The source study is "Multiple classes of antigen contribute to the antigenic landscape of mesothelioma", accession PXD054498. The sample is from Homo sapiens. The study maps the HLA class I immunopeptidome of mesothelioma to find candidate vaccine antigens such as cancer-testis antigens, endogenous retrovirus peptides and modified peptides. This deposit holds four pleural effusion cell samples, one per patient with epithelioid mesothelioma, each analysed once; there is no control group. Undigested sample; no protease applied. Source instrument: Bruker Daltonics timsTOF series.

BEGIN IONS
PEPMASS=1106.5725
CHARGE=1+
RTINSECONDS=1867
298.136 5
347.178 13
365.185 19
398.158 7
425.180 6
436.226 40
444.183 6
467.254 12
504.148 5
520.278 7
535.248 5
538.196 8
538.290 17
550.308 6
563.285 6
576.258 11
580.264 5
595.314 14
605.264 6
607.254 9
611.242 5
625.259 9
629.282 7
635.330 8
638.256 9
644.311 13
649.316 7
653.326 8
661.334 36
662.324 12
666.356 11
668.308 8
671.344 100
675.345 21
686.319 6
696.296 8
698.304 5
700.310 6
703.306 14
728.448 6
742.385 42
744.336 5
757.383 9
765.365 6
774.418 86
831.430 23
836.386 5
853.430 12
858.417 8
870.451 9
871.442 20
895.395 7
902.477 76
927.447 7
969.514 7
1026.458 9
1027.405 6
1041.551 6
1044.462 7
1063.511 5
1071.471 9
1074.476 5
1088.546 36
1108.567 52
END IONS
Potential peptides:
- HVQAPQIGAW	confident, 99%
Modified residues: none; Molecular formula: C51H75N15O13; Backbone bonds with an ion: 8 of 9; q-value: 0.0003; Protein match: Homeodomain-interacting protein kinase 3 (HIPK3, Q9H422); Location: 103-112; Protein's organism: Homo sapiens
Matched peaks:
365.19,b3
436.23,b4
467.25,internal PQIGA
644.31,b6-NH3
661.33,b6
671.34,y6
742.39,y7
757.38,b7-NH3
774.42,b7
831.43,b8
853.43,y8-NH3
870.45,y8
902.48,b9
969.51,y9
1088.55,parent-H2O